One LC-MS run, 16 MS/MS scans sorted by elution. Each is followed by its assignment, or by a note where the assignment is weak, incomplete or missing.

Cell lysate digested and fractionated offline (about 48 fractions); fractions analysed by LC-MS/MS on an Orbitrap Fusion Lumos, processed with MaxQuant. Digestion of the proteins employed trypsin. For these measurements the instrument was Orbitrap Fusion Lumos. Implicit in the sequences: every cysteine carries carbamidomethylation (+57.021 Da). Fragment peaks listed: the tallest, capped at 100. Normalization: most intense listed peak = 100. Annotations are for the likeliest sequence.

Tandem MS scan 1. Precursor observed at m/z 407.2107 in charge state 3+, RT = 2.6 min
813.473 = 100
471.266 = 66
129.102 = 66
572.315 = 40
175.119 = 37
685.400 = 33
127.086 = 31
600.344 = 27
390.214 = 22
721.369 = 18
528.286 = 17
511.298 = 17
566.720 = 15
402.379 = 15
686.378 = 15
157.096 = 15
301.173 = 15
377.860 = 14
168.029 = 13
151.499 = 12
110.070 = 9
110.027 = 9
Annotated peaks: no assignments
Ranked matches: none found

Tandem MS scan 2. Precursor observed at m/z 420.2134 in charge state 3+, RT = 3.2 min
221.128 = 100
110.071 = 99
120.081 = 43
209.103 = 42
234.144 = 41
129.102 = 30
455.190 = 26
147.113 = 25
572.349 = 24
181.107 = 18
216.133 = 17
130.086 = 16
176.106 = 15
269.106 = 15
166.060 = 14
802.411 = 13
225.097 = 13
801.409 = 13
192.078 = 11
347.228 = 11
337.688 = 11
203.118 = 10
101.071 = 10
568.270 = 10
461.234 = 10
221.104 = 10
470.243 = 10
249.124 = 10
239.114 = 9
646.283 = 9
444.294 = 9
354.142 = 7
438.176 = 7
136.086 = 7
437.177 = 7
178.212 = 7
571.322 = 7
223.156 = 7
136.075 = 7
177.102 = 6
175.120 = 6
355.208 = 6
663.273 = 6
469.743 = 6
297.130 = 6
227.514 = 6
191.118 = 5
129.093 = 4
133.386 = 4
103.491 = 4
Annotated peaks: no assignments
Ranked matches: no reliable match

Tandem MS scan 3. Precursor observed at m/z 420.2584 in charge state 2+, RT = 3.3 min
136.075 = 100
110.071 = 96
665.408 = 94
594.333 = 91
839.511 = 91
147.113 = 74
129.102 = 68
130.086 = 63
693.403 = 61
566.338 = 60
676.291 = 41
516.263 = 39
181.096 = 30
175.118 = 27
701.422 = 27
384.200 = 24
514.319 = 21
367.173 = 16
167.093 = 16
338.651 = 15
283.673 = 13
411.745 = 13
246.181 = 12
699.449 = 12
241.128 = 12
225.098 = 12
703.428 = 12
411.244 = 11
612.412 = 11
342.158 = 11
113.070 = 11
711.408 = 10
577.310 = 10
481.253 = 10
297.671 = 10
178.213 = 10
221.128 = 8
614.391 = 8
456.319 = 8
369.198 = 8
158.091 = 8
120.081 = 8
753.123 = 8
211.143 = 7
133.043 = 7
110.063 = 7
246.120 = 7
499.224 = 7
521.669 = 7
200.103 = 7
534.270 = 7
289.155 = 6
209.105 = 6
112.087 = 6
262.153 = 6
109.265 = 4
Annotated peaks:
a_6	665.408
b_5	594.333
parent	839.511
y_1	147.113
y_1-H2O	129.102
y_1-NH3	130.086
b_6	693.403
a_5	566.338
b_3	384.200
b_3-NH3	367.173
parent-NH3^2+	411.745
y_2	246.181
b_4^2+	241.128
y_5	612.412
b_5-NH3	577.310
b_4	481.253
b_5^2+	297.671
y_4	456.319
a_2	200.103
b_5-NH3^2+	289.155
Imm-R-NH3	112.087
Ranked matches:
#1 [Acetyl]-NARPLVK (0.70)

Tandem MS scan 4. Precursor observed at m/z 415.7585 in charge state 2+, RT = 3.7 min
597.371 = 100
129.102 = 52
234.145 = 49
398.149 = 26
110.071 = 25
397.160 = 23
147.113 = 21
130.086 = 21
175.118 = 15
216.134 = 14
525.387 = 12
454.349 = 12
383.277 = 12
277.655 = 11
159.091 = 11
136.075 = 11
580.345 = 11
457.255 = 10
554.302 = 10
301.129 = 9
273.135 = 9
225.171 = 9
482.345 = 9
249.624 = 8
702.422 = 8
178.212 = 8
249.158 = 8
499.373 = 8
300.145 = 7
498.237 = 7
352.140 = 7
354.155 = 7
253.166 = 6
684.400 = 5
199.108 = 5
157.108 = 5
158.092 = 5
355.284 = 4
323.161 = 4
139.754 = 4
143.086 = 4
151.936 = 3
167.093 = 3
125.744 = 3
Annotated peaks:
b_5	597.371
y_1-H2O	129.102
y_2	234.145
y_1	147.113
y_1-NH3	130.086
y_2-H2O	216.134
a_4	454.349
b_3	383.277
b_5-NH3	580.345
b_4	482.345
b_2-NH3	253.166
b_6	684.400
a_3	355.284
Ranked matches:
#1 RLLVDSK (0.60)

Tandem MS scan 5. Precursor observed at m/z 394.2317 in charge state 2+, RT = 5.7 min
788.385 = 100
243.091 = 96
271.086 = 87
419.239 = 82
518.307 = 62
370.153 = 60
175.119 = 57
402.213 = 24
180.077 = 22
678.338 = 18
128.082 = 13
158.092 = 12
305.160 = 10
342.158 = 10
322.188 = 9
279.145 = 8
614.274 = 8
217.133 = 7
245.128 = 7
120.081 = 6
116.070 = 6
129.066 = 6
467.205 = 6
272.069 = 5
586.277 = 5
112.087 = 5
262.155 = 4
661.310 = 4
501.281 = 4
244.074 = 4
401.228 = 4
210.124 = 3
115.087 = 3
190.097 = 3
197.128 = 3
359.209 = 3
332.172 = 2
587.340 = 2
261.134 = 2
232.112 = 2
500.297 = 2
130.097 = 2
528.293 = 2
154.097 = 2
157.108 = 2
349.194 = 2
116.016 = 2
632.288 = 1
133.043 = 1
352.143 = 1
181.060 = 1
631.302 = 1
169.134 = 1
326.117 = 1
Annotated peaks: no assignments
Ranked matches: no confident match

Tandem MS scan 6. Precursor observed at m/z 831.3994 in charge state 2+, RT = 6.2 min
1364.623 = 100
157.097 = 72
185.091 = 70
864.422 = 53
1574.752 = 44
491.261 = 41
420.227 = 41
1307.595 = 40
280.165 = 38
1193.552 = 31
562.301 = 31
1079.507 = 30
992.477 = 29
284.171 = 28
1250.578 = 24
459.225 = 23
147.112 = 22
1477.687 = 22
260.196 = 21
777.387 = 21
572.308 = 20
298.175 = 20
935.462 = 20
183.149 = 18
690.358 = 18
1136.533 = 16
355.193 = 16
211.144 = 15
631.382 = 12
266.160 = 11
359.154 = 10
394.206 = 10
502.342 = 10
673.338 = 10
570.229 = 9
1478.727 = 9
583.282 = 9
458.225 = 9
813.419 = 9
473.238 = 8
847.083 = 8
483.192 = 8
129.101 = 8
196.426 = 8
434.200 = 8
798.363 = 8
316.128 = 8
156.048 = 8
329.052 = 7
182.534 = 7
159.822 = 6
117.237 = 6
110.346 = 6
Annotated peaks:
y_16	1364.623
a_2	157.097
b_2	185.091
y_8	864.422
y_18	1574.752
y_4	491.261
y_3	420.227
y_15	1307.595
b_3-H2O	280.165
y_13	1193.552
y_5	562.301
y_11	1079.507
y_10	992.477
y_14	1250.578
y_9-H2O^2+	459.225
y_1	147.112
y_17	1477.687
y_2	260.196
y_7	777.387
b_3	298.175
y_9	935.462
int PL-CO	183.149
y_6	690.358
y_12	1136.533
b_4	355.193
int PL	211.144
b_5-H2O	394.206
y_6-NH3	673.338
b_8	583.282
y_1-H2O	129.101
b_11	798.363
Ranked matches:
#1 SPLGGGGGSGASSQAACLK (0.99)
Molecular formula: C66H112N22O26S; Calculated mass: 1660.7839 Da; Bonds covered: 18 of 18; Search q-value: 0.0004

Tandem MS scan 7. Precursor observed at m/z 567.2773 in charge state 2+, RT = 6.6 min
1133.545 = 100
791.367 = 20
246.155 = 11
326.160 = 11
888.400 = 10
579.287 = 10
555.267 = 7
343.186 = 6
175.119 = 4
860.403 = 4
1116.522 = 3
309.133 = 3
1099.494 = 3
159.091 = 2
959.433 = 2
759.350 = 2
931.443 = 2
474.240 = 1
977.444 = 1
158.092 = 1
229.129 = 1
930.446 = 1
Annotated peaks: no assignments
Ranked matches: unidentified

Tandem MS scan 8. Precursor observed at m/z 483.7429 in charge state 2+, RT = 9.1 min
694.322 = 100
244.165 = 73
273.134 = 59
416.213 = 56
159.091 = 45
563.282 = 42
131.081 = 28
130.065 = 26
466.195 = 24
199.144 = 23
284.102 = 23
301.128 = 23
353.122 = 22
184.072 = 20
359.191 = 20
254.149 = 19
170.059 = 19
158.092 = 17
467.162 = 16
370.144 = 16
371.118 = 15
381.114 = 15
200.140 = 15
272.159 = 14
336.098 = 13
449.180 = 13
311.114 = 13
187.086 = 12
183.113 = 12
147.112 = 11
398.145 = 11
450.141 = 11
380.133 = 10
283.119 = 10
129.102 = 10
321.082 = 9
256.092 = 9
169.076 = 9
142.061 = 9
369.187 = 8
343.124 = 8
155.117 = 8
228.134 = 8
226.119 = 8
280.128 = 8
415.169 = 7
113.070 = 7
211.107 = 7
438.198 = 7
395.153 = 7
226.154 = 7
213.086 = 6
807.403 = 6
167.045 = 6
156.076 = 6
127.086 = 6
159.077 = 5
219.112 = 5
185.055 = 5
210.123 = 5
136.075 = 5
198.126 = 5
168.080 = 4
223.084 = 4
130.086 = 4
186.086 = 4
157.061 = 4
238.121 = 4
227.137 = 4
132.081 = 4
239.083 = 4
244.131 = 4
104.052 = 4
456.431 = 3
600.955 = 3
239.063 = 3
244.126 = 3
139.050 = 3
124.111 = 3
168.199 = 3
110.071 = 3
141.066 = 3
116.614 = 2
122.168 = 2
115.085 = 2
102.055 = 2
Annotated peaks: no assignments
Ranked matches: no peptide assigned

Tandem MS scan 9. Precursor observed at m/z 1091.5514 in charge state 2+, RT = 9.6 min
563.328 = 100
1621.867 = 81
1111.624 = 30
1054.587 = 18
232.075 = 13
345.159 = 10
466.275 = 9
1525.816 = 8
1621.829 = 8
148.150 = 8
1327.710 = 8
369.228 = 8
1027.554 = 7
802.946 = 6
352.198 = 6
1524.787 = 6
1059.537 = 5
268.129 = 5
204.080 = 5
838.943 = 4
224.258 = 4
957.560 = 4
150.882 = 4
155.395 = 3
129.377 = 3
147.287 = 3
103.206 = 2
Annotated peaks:
y_5	563.328
y_16	1621.867
y_11	1111.624
b_2	232.075
b_3	345.159
y_4	466.275
y_3	369.228
y_3-NH3	352.198
a_2	204.080
y_9	957.560
Ranked matches:
#1 CALESPPTSQGPPPTVPPPPR (0.99)
Molecular formula: C96H152N26O30S; Calculated mass: 2181.0888 Da; Bonds covered: 8 of 20; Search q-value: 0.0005

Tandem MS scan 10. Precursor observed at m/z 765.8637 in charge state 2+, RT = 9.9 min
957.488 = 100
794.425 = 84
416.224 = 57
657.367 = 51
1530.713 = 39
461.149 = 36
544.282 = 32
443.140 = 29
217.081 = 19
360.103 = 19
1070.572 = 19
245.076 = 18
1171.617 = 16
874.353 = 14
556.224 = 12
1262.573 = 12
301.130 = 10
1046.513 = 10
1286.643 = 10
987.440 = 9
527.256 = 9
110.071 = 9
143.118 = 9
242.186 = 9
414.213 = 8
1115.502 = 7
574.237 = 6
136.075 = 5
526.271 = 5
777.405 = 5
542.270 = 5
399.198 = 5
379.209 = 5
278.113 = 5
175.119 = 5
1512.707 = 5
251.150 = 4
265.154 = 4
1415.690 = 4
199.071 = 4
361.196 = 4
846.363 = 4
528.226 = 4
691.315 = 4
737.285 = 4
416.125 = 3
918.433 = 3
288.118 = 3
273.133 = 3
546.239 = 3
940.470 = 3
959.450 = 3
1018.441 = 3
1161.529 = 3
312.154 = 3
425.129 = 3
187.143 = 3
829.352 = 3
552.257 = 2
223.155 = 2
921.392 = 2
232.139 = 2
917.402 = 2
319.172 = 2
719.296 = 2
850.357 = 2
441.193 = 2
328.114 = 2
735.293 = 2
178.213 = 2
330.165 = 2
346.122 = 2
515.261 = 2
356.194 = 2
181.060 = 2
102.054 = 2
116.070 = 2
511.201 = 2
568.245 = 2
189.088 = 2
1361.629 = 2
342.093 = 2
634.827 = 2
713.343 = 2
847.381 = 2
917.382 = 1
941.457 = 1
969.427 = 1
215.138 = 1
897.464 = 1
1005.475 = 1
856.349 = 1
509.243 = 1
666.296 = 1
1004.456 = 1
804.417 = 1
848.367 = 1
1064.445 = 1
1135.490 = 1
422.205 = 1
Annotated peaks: no assignments
Ranked matches: no reliable match

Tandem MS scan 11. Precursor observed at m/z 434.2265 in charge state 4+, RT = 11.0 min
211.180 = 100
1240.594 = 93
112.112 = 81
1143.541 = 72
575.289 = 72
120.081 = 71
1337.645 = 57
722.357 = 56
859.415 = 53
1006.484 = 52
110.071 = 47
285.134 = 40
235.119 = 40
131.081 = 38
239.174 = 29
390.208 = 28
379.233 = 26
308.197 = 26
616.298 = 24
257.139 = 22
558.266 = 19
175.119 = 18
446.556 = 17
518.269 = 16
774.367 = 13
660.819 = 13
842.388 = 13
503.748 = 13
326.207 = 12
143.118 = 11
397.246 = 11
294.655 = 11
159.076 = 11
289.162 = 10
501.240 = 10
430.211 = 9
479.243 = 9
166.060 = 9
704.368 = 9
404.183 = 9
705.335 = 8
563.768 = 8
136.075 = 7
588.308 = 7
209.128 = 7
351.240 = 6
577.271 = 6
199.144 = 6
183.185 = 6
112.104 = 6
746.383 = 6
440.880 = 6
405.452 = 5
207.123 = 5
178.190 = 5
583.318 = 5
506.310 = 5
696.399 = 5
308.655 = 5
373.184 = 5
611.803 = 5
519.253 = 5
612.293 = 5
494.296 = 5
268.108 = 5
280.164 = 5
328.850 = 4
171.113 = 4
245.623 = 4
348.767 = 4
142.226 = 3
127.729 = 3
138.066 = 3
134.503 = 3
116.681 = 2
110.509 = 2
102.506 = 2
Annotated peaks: no assignments
Ranked matches: no reliable match

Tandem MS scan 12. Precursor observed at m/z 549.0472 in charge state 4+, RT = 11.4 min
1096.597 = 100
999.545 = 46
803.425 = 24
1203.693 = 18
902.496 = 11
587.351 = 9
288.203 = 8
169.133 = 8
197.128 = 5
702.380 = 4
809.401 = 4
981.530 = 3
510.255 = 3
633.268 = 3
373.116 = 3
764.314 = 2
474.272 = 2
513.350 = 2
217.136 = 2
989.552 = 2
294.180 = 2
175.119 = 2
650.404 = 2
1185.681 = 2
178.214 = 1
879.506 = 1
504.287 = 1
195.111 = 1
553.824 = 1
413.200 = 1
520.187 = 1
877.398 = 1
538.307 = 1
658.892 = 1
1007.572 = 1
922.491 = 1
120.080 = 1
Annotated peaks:
y_10	1203.693
b_6	764.314
y_4	513.350
a_2	217.136
y_8-H2O	989.552
y_5	650.404
y_10-H2O	1185.681
y_7	879.506
y_8^2+	504.287
y_9^2+	553.824
b_7	877.398
y_11^2+	658.892
y_8	1007.572
Imm-F	120.080
Ranked matches:
#1 MIPCDFLIPVQTQHPIRK (0.90)
Molecular formula: C99H161N27O25S2; Calculated mass: 2192.1598 Da; Bonds covered: 8 of 17; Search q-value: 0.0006

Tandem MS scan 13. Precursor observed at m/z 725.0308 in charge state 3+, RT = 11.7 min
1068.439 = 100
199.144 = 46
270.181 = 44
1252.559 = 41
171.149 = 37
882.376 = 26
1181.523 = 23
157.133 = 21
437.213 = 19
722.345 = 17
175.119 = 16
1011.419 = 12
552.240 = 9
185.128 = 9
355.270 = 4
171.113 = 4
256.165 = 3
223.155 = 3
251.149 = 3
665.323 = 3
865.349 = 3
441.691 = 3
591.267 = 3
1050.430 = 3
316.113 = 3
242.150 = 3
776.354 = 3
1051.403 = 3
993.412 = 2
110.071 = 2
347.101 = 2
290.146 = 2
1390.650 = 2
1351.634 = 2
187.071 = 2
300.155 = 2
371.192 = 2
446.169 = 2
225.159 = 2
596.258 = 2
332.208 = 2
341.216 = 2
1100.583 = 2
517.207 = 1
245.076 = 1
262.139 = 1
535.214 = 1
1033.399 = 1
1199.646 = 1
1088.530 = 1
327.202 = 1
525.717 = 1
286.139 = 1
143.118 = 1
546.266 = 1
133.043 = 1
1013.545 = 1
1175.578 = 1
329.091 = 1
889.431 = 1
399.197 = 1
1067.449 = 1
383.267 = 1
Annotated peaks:
a_2	157.133
b_2	185.128
b_3	256.165
y_6	776.354
Imm-H	110.071
y_12	1390.650
y_2	262.139
y_9	1088.530
y_4	546.266
y_10	1175.578
y_7	889.431
y_3	399.197
Ranked matches:
#1 ALALDEAVSQSAQITEFHDK (0.90)
Molecular formula: C94H149N25O34; Calculated mass: 2172.0699 Da; Bonds covered: 10 of 19; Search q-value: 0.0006
Apparently also in the isolation window: VVAIGECGLDFDR (2+, m/z 725.85): y_1 175.119, b_2 199.144, b_3 270.181, y_2 290.146, b_4 383.267, y_3 437.213, y_4 552.240, y_5 665.323, y_6 722.345, y_7 882.376, y_8 1011.419, y_9 1068.439, y_10 1181.523, y_11 1252.559, y_12 1351.634

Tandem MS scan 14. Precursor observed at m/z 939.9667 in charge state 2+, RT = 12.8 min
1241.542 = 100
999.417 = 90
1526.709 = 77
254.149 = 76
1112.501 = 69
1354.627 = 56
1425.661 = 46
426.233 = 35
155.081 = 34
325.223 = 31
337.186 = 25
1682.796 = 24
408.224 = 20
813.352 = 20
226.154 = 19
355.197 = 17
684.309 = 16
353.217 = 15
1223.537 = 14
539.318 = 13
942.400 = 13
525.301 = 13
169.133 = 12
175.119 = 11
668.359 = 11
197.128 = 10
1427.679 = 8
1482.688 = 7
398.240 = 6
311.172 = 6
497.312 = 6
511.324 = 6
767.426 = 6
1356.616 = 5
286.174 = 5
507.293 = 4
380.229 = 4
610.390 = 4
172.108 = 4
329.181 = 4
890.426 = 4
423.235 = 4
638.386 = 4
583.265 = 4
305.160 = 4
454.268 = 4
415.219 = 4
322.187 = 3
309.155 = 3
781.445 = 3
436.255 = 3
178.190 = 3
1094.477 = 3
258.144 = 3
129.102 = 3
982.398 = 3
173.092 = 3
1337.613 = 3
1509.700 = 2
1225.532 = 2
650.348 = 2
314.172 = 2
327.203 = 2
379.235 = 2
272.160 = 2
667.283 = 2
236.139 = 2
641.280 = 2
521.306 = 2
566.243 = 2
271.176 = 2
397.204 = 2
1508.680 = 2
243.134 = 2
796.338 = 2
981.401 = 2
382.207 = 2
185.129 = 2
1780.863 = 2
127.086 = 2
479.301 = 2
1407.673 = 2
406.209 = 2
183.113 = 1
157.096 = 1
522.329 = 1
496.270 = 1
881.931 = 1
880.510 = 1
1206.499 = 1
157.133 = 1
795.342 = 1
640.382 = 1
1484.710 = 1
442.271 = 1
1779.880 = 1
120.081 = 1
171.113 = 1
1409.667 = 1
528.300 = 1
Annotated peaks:
y_10	1241.542
y_8	999.417
y_13	1526.709
b_3	254.149
y_9	1112.501
y_11	1354.627
y_12	1425.661
int PGVTA	426.233
int PG	155.081
a_4	325.223
y_15	1682.796
y_6	813.352
a_3	226.154
int PGVT	355.197
y_5	684.309
b_4	353.217
y_10-H2O	1223.537
int PGVTAI	539.318
y_7	942.400
b_6	525.301
a_2	169.133
y_1	175.119
b_2	197.128
b_8	767.426
int TAI	286.174
b_6-H2O	507.293
a_7	610.390
int GVTA	329.181
y_16^2+	890.426
y_3	423.235
b_7	638.386
y_4	583.265
y_2-NH3	305.160
b_5	454.268
int TAIE	415.219
y_2	322.187
b_5-H2O	436.255
int GVT	258.144
int GV-CO	129.102
y_8-NH3	982.398
int TA	173.092
y_11-NH3	1337.613
int AIE	314.172
int VTA	272.160
y_5-NH3	667.283
b_3-H2O	236.139
y_4-NH3	566.243
int IE	243.134
y_8-H2O	981.401
int AI	185.129
int PG-CO	127.086
y_3-NH3	406.209
int GV	157.096
b_9	880.510
int AI-CO	157.133
y_6-H2O	795.342
Imm-F	120.081
int LG	171.113
Ranked matches:
#1 VPGVTAIELGEETCTFR (0.99)
Molecular formula: C81H131N21O28S; Calculated mass: 1877.9193 Da; Bonds covered: 16 of 16; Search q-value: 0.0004

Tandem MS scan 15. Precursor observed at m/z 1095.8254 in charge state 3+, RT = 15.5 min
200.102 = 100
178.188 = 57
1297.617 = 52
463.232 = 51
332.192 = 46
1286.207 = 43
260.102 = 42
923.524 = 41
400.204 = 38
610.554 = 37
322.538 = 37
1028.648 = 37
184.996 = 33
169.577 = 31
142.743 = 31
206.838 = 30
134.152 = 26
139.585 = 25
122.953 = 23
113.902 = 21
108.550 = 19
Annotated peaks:
b_2	200.102
y_11	1297.617
y_4	463.232
y_3	332.192
Ranked matches:
#1 AQVCQQAEHSFAGM[Oxidation]PCGIMDQFISLMGQK (0.55)

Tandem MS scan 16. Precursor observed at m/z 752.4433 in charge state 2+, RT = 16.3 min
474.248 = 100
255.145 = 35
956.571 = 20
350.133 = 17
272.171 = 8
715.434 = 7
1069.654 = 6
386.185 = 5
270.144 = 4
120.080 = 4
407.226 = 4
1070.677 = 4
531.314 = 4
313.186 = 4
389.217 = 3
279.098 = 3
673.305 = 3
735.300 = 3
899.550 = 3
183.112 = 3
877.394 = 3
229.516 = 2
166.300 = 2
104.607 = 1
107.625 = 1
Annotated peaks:
y_10	956.571
y_7	715.434
y_11	1069.654
b_3-H2O	270.144
Imm-F	120.080
y_5	531.314
int GAIA	313.186
int FIGA	389.217
y_9	899.550
b_2-H2O	183.112
Ranked matches:
#1 LSSFIGAIAIGDLVK (0.90)
Molecular formula: C70H118N16O20; Calculated mass: 1502.8708 Da; Bonds covered: 5 of 14; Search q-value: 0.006